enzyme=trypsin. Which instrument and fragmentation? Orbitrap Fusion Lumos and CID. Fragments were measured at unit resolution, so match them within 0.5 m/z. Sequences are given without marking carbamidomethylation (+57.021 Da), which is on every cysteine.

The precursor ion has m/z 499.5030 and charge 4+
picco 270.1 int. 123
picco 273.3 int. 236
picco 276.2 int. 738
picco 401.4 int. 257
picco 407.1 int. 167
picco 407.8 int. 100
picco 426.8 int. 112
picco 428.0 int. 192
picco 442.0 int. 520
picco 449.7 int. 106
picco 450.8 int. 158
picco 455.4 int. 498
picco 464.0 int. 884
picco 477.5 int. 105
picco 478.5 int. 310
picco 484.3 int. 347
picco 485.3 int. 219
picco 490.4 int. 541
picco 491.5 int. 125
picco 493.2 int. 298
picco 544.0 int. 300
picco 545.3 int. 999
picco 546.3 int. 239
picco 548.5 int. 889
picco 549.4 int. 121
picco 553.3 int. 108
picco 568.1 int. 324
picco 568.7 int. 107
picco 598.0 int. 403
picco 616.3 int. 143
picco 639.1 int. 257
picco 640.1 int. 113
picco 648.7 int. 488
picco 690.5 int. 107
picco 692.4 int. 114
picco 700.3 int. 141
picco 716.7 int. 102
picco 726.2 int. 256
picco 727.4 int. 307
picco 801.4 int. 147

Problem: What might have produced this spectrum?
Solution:
1. HMVQGFTVVSGHVAPGDTR, probability 99%

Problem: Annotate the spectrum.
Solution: 276.2 is y2 +TR; 545.3 is y5 +PGD; 273.3 is y5++; 616.3 is y6 +A; 455.4 is y9++ +GHV; 548.5 is y11++ +VS; 598.0 is y12++ +V; 648.7 is y13++ +T; 553.3 is b5; 700.3 is b6 +F; 801.4 is b7 +T; 401.4 is b7++; 450.8 is b8++ +V; 544.0 is b10++ +VS; 690.5 is b13++ +GHV; 726.2 is b14++ +A; 484.3 is b14+++; 426.8 is y8++ or y13-H2O+++; 546.3 is y5 iso1